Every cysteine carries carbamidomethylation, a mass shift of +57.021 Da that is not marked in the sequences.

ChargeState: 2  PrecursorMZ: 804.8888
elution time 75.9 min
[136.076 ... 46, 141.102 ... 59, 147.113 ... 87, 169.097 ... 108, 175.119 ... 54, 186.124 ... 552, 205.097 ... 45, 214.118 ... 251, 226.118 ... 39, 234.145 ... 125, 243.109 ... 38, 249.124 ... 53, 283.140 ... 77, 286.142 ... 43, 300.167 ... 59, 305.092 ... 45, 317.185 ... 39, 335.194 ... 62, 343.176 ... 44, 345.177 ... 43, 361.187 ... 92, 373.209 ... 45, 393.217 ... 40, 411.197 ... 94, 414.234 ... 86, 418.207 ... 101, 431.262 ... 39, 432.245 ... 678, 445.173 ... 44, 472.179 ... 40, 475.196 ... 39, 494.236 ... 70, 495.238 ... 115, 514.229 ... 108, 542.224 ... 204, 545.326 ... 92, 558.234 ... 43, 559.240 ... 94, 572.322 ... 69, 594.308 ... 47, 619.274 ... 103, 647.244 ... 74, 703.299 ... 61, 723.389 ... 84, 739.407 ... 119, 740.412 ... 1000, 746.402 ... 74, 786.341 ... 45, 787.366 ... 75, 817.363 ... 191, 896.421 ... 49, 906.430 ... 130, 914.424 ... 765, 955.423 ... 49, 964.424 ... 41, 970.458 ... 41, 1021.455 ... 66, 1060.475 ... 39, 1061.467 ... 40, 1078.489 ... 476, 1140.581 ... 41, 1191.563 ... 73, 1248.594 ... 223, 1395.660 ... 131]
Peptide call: NVFGIGDCSNLPTSK (very strong, 99%)
Modified residues: only the fixed ones | Formula: C68H109N19O24S | Theoretical neutral mass: 1607.7614 Da | Precursor error: +1.1 ppm | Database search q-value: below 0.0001 | From protein: Sulfide:quinone oxidoreductase, mitochondrial (g.31500, A0A1B6G3B2) | Location: 315-329 | Measured neutral mass: 1607.763 Da
Fragment matches: {"y1": 147.113, "a2": 186.124, "internal-FG": 205.097, "b2": 214.118, "y2": 234.145, "internal-IGD": 286.142, "y3-H2O": 317.185, "y3": 335.194, "b3-H2O": 343.176, "b3": 361.187, "y4-H2O": 414.234, "b4": 418.207, "y4": 432.245, "internal-CSNL": 475.196, "y5": 545.326, "y7": 746.402, "y8": 906.430, "y9": 1021.455, "y10-H2O": 1060.475, "y10-NH3": 1061.467, "y10": 1078.489, "y11": 1191.563, "y12": 1248.594, "y13": 1395.660}

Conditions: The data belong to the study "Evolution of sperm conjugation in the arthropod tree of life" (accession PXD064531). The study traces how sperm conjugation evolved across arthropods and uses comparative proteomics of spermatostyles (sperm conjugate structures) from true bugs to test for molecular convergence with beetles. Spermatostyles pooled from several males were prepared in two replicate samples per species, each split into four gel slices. Experimental condition: organism: Cuerna striata; material: spermatostyles (pooled from several males); extract: SDS-PAGE gel slice, in-gel tryptic digest; fraction: gel slice 4. Peptides were generated by digestion with trypsin. Source instrument: Orbitrap Fusion Lumos.